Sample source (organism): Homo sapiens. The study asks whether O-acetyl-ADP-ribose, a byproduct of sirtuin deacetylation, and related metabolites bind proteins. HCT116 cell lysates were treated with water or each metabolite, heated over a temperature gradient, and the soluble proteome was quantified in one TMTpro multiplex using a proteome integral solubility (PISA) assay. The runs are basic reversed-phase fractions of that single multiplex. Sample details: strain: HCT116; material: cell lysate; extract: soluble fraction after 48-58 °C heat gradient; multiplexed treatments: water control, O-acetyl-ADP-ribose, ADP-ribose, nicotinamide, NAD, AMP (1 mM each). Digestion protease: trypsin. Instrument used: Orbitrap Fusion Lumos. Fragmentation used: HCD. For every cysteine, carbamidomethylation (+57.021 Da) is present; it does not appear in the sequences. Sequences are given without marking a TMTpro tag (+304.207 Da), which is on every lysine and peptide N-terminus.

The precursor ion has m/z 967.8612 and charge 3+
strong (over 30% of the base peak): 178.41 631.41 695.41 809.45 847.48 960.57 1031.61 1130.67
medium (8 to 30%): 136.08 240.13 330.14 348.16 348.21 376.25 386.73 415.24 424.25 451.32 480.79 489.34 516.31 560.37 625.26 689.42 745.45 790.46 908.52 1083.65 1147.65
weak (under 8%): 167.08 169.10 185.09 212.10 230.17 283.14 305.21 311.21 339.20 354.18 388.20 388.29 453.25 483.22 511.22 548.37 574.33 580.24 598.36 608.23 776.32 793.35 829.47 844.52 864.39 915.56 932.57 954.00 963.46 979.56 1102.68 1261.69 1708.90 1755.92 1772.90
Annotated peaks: 451.32: y_1 +K, 598.36: y_2 +M[Oxidation], 695.41: y_3 +P, 348.21: y_3++, 809.45: y_4 +N, 908.52: y_5 +V, 979.56: y_6 +A, 1147.65: y_8 +PA, 574.33: y_8++, 1261.69: y_9 +N, 376.25: b_1 +A, 489.34: b_2 +L, 560.37: b_3 +A, 689.42: b_4 +E, 790.46: b_5 +T, 847.48: b_6 +G, 960.57: b_7 +I, 1031.61: b_8 +A, 1130.67: b_9 +V, 631.41: y_3-CH4SO, 745.45: y_4-CH4SO, 844.52: y_5-CH4SO, 915.56: y_6-CH4SO, 1083.65: y_8-CH4SO, 829.47: b_6-H2O, 932.57: a_7, 1102.68: a_9, 167.08: internal PS-H2O, 169.10: internal PA, 185.09: internal PS, 212.10: internal NP, 240.13: internal PAA, 283.14: internal NPA, 330.14: internal PSY-H2O, 339.20: internal PAAV, 348.16: internal PSY, 354.18: internal NPAA, 453.25: internal PAAVN, 511.22: internal PSYY, 625.26: internal PSYYN, 136.08: imm(Y), 305.21: cleaved tag
Ranked matches:
* ALAETGIAVPSYYNPAAVNPM[Oxidation]K, probability 0.99
Formula: C119[13C]14H211N27[15N]4O38S
Monoisotopic mass: 2900.5603 Da
Mass error: +0.5 ppm
Backbone bonds with an ion: 17 of 21
Observed mass: 2900.562 Da